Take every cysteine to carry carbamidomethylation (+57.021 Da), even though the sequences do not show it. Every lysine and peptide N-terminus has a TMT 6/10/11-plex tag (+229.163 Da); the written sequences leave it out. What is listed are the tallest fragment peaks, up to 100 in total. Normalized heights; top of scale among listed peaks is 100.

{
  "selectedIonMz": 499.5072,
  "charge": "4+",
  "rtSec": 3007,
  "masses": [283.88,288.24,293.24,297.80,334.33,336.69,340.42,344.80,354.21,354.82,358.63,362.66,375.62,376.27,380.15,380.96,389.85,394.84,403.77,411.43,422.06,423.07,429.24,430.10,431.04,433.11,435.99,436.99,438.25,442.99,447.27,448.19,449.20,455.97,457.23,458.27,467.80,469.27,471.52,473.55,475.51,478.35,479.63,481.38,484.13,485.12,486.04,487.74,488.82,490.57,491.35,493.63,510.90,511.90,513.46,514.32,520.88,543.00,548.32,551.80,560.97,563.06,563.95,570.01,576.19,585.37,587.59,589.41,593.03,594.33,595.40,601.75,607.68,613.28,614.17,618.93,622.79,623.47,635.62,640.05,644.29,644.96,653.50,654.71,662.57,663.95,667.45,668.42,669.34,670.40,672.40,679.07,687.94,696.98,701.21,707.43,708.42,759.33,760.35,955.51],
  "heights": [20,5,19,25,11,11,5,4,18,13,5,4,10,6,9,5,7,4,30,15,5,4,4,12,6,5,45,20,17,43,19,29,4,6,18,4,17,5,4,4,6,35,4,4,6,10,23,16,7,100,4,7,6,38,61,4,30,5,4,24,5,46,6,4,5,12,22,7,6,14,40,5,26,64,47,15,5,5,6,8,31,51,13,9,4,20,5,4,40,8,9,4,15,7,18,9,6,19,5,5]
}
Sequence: INPDHSFPVSSHCLR
Confidence: 99%
Next best: n/a
Modifications: only the fixed ones
Molecular formula: C84[13C]4H136N25[15N]O25S
Explained intensity: 33%
Cleavages seen: 10 of 14
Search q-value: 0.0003
Organism: Homo sapiens
Order not fixed by the main ion series: I1-N2, P3-D4, P8-V9, L14-R15
Fragment matches:
mz,ion
288.24,y2+
448.19,y3+
585.37,y4+
293.24,y4++
672.40,y5+
336.69,y5++
759.33,y6+
955.51,y8+
478.35,y8++
595.40,y10++
663.95,y11++
442.99,y11+++
457.23,b2+
669.34,b4+
403.77,b5++
447.27,b6++
520.88,b7++
618.93,b9++
511.90,b7-H2O++
653.50,b10-H2O++
430.10,y7++ or y3-H2O+
551.80,y9++ or y14+++
449.20,y3+ isotope
458.27,b2+ isotope
670.40,b4+ isotope
760.35,y6+ isotope

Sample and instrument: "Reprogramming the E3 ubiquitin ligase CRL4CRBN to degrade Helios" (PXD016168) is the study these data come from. Species of origin: Homo sapiens. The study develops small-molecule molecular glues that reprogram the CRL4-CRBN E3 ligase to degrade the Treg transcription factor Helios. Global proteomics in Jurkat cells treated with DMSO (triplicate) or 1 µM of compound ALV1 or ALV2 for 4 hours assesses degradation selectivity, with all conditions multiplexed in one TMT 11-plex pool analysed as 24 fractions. Experimental condition: run type: fraction series; strain: Jurkat; material: cells; health: T-cell acute lymphoblastic leukemia cell line; time: 4 hours; tmt channels: vehicle (DMSO) x3, ALV1 1 µM, ALV2 1 µM; fraction: 7. The protease here was trypsin. The instrument was Orbitrap Fusion Lumos, and the fragmentation method was CID. Fragments were measured at unit resolution, so match them within 0.5 m/z.